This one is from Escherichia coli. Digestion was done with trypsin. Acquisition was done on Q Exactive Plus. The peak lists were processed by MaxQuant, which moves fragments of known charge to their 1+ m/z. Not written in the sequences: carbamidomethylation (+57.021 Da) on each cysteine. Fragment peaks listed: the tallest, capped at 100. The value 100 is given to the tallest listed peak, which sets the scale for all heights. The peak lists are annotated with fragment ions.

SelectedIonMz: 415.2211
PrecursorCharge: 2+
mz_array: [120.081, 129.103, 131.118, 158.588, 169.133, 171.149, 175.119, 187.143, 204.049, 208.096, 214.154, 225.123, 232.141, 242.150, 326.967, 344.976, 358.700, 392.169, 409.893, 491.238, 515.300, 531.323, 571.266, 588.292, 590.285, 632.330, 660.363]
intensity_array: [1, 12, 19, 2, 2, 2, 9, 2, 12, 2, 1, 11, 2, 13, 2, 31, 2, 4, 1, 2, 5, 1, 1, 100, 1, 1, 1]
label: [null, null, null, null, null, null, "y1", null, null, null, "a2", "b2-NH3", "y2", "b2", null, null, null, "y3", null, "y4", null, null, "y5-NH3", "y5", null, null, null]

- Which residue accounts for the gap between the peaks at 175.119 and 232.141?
  Difference 57.022, in line with glycine (G) (residue mass 57.021).

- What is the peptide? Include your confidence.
  LQPVCGR, 0.98

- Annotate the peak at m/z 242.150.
  You are looking at b2 at m/z 242.150, which corresponds to the first 2 residues (LQ), charge 1+.